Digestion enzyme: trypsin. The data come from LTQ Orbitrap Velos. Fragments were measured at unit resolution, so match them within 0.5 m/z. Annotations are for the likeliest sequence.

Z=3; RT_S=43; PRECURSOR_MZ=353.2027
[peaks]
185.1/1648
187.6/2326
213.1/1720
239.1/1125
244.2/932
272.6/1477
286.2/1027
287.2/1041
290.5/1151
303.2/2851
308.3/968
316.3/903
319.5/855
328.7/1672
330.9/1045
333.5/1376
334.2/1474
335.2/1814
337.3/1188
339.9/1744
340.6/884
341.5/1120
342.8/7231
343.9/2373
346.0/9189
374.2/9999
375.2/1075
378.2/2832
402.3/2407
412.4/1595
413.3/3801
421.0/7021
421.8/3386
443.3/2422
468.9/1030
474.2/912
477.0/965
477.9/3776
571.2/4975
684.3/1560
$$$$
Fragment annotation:
303.2,y2+
374.2,y3+
272.6,y5++
337.3,y6++
443.3,y8++
571.2,b6+
684.3,b7+
342.8,b7++
286.2,b3+ or b6++
375.2,y3+ M+1
Interpretation: TAIVEGLAQR (99%)
Calculated mass: 1056.5928 Da
Mass error: -6.1 ppm
Explained intensity: 35%
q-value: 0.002